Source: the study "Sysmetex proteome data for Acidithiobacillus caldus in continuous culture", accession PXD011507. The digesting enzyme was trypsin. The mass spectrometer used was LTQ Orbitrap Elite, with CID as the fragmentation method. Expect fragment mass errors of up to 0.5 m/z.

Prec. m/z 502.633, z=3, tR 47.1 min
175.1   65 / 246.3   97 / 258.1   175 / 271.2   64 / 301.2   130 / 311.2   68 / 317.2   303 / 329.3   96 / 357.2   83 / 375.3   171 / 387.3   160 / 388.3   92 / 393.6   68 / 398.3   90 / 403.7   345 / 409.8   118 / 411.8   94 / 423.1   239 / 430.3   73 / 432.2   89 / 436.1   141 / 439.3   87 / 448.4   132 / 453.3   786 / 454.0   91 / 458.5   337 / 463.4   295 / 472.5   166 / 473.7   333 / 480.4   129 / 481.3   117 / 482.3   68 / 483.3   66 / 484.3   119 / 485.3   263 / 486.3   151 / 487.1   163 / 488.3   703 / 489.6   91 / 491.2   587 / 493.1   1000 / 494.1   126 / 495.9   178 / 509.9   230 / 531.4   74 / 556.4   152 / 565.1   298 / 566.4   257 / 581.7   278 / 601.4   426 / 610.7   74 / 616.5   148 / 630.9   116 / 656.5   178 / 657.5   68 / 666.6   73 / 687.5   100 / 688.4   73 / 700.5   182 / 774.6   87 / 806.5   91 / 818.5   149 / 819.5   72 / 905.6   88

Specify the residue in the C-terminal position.
Arginine, written R.

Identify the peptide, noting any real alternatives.
IDRPVPQVLIEAR - 0.99

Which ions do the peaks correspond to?
175.1 is y1 | 246.3 is y2 | 375.3 is y3 | 488.3 is y4 | 601.4 is y5 | 700.5 is y6 | 463.4 is y8^2 | 806.5 is b7 | 403.7 is b7^2 | 905.6 is b8 | 453.3 is b8^2 | 509.9 is b9^2 | 666.6 is b12^2 | 357.2 is a3 or y3-18

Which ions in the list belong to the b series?
b7, b8, b9 and b12.

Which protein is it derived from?
Fimbrial protein (BAE30_09295, A0A1E7YUJ3), residues 307 to 319.

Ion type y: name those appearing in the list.
y1, y2, y3, y4, y5, y6 and y8.